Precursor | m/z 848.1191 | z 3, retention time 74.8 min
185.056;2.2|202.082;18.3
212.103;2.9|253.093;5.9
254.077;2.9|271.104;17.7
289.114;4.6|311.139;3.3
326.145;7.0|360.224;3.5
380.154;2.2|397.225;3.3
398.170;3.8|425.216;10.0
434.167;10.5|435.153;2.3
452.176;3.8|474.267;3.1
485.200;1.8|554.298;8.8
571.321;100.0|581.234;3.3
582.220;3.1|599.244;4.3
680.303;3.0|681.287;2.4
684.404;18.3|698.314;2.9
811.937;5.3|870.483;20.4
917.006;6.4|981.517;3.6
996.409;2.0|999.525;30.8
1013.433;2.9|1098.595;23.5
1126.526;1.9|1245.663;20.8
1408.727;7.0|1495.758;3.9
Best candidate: NPNAAELPLPPPPSFPTIGAETRR
Chance of being right: 60%
Alternative assignments: none of these (40%)
Observed mass: 2541.335 Da
Peak annotations: b10-H2O+ (999.53) | b3+ (326.15) | y17++ (917.01) | y15++ (811.94) | b2+ (212.10) | b4-NH3+ (380.15)
Likely co-fragmented peptide: NSSYFVEWIPNNVK (2+), giving b2+ (202.08) | b3+ (289.11) | y3+ (360.22) | b4+ (452.18) | y4+ (474.27) | y5+ (571.32) | b5+ (599.24) | y6+ (684.40) | b6+ (698.31) | y7+ (870.48) | b8+ (1013.43) | y9+ (1098.60) | b9+ (1126.53) | y10+ (1245.66) | y11+ (1408.73) | y12+ (1495.76)

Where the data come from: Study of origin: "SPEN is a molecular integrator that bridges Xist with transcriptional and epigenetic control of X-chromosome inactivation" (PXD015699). The sample material stems from Mus musculus. Enzyme used for proteolysis: trypsin. MS/MS on Q Exactive HF-X, fragmentation by HCD.